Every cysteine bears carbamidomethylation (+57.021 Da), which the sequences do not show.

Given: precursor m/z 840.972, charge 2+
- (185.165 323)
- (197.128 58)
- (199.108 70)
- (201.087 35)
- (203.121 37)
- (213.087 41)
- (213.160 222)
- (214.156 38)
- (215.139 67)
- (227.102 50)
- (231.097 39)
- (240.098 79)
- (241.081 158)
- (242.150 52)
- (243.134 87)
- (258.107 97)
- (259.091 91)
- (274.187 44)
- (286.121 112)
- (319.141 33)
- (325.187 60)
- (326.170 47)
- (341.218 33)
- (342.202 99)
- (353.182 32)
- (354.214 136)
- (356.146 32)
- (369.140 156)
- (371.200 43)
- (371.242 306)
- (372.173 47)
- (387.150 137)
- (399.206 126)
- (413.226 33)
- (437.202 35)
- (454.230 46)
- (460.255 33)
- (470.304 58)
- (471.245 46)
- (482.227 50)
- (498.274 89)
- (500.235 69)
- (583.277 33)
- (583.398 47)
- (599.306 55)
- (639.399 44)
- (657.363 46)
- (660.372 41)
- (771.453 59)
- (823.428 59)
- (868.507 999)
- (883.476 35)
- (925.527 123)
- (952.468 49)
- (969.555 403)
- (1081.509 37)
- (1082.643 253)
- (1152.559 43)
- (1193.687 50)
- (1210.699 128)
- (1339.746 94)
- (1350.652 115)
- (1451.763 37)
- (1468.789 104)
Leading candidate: VIEEQLTPGMLVPVR, very strong
PTMs: none
Calculated monoisotopic mass: 1679.9280 Da
Explained intensity: 78%
Protein: PDZ domain-containing protein (LMXM_04_0710, E9AK54)
Protein positions: 760-774
Organism: Leishmania mexicana
Measured neutral mass: 1679.929 Da
Order taken from the database: V1-I2, G9-M10, V14-R15
Assigned peaks:
y8: 868.507
y9: 969.555
a2: 185.165
y3: 371.242
y10: 1082.643
b2: 213.160
internal EE-H2O: 241.081
internal EEQ-H2O: 369.140
internal EEQ: 387.150
y3-NH3: 354.214
y11: 1210.699
internal PGML: 399.206
internal PGM: 286.121
y13: 1468.789
b3: 342.202
internal EQ: 258.107
y12: 1339.746
internal EE: 259.091
internal PGMLV: 498.274
internal IE: 243.134
internal EQ-H2O: 240.098
internal TP: 199.108
internal IEEQ: 500.235
internal LT: 215.139
y7: 771.453
y4: 470.304
internal VP: 197.128
b5: 599.306
internal QL: 242.150
y5: 583.398
b4: 471.245
y2: 274.187
internal EE-CO: 231.097
internal QL-CO: 214.156
y13-NH3: 1451.763
Probable co-eluting peptide: VMEALAGTNVSVPTAEEYSLGEVR (3+, m/z 841.42): y4 460.255, y6 660.372, y7 823.428, y8 952.468, y9 1081.509, y10 1152.559, y12 1350.652

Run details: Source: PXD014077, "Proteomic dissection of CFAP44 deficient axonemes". Sample species: Leishmania mexicana MHOM/GT/2001/U1103. The sample: strain: MHOM/GT/2001/U1103 Cas9 T7; material: flagellar skeletons (axonemes) of promastigotes; genotype: parental (Cas9 T7); extract: detergent- and salt-insoluble flagellar skeleton fraction. Proteolysis was carried out with trypsin. Fragmentation: HCD; instrument: Q Exactive.